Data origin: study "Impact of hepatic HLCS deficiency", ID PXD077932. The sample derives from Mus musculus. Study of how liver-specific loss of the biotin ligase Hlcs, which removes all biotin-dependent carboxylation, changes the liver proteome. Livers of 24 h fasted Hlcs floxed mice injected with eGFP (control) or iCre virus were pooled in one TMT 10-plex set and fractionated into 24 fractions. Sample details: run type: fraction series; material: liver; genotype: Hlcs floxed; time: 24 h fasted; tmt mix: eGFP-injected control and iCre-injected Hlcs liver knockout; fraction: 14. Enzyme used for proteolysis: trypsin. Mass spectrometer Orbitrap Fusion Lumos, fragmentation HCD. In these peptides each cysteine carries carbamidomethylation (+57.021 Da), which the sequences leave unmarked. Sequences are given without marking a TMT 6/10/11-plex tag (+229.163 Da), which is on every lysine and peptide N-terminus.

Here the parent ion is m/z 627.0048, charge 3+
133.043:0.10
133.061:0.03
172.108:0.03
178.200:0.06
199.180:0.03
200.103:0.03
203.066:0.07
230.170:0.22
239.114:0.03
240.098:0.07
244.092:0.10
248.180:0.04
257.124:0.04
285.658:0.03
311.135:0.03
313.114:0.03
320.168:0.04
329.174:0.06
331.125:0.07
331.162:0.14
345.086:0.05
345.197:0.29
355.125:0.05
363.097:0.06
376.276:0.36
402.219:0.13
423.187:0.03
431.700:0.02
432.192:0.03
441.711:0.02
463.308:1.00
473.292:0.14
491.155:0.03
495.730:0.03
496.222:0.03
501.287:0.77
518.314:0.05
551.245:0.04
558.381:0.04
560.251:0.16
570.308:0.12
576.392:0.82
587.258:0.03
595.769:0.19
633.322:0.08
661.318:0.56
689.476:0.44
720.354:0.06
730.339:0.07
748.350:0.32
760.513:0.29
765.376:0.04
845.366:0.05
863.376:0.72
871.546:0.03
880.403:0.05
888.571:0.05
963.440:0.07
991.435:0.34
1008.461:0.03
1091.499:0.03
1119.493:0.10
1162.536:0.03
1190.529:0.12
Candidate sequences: {"N(+0.98)GVCSDQQALLSK": "99%"}
Mods: deamidation on N1
Formula: C73[13C]8H137N19[15N]2O27S
Precursor error: +0.2 ppm
Matched intensity: 84%
Backbone bonds with an ion: 12 of 12
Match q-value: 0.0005
Protein: Ethanolamine-phosphate phospho-lyase (Etnppl, Q8BWU8)
Position in protein: 483-495
Observed mass: 1877.993 Da
Order not fixed by the main ion series: none
Interpreted peaks:
133.043	imm C(cam)
172.108	internal QA-CO
200.103	internal QA
203.066	internal SD
230.170	whole tag
244.092	internal DQ
257.124	internal QQ
313.114	internal SDQ-H2O
331.125	internal SDQ
345.086	internal CSD-H2O
345.197	b(1)
363.097	internal CSD
376.276	y(1)
402.219	b(2)
463.308	y(2)
473.292	a(3)
491.155	internal CSDQ
501.287	b(3)
558.381	y(3)-H2O
576.392	y(3)
633.322	a(4)
661.318	b(4)
689.476	y(4)
720.354	a(5)
730.339	b(5)-H2O
748.350	b(5)
760.513	y(5)
845.366	b(6)-H2O
863.376	b(6)
871.546	y(6)-NH3
888.571	y(6)
963.440	a(7)
991.435	b(7)
1091.499	a(8)
1119.493	b(8)
1162.536	a(9)
1190.529	b(9)